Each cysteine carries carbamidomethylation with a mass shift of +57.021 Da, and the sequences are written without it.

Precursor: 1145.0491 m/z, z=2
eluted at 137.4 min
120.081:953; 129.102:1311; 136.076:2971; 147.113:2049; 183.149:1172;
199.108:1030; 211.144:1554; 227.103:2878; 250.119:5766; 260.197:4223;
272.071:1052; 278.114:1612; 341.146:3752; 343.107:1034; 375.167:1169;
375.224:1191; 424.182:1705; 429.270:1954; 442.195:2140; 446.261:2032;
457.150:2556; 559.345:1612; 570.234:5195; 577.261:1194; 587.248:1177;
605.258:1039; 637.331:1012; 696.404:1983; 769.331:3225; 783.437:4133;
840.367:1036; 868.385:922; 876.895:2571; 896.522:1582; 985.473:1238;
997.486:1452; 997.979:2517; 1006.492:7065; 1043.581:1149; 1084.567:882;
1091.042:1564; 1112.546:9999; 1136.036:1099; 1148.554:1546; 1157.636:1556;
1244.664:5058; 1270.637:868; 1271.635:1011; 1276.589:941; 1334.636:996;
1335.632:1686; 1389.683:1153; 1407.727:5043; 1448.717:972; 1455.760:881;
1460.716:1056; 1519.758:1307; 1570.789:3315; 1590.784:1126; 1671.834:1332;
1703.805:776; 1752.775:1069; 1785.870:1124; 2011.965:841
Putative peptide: NYPENTYYSNFISHLAN[Deamidated]IK
How sure: 99%
Next best: none
PTMs: deamidation on N17 | Share of listed intensity explained: 57% | Species: Homo sapiens | Measured neutral mass: 2288.084 Da
Explained peaks: y17²⁺ = 1006.492, a2 = 250.119, y11 = 1244.664, y12 = 1407.727, y2 = 260.197, y7 = 783.437, internal PEN = 341.146, y13 = 1570.789, immonium Y = 136.076, internal PE = 227.103, y17-NH3²⁺ = 997.979, internal PENT = 442.195, y1 = 147.113, y4 = 446.261, y6 = 696.404, b2 = 278.114, y5 = 559.345, y8 = 896.522, y10 = 1157.636, y17-H2O²⁺ = 997.486, y14 = 1671.834, y1-H2O = 129.102, y3 = 375.224, b3 = 375.167, y9 = 1043.581, y15 = 1785.870, prec-H2O²⁺ = 1136.036, internal PENTY = 605.258, internal PE-CO = 199.108, immonium F = 120.081, y17 = 2011.965

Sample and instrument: Species: Homo sapiens. Conditions of this sample: material: stimulated saliva; extract: LysC and trypsin digest; method: nano-LC C18 reversed phase, Q Exactive HF, top12 DDA HCD. Cleavage enzyme: trypsin. Fragmented by HCD.